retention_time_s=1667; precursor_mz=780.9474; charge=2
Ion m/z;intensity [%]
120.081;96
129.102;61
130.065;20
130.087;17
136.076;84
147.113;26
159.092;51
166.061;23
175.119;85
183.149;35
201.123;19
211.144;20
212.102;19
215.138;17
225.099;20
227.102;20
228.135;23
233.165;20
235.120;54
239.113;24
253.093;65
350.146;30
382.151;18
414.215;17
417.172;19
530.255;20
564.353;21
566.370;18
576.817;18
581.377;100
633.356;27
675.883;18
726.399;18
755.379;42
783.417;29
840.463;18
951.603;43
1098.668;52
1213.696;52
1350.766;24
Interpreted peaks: {"175.12": "y1 +R", "581.38": "y5", "951.60": "y9", "1098.67": "y10 +F", "1213.70": "y11 +D", "1350.77": "y12 +H", "675.88": "y12 2+", "211.14": "b2 +IP", "564.35": "y5-NH3", "183.15": "a2", "350.15": "internal-PHD", "120.08": "immonium F"}
Match: IPHDFGLSIPPVIR [90%]
Molecular formula: C74H117N19O18
Calculated mass: 1559.8824 Da
Mass error: -1.4 ppm
Explained intensity: 42%
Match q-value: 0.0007
Species: Mus musculus
Order not shown by the fragments: I1-P2, G6-I9, P10-I13

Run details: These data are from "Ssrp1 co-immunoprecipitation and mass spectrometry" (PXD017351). The analysed material came from Mus musculus. The sample: strain: E14 embryonic stem cells; material: cells; treatment: control: 3HA tag only (empty pCAG-3HA); extract: anti-HA immunoprecipitation. Proteins were proteolysed with trypsin. Spectra from Q Exactive, fragmentation method HCD.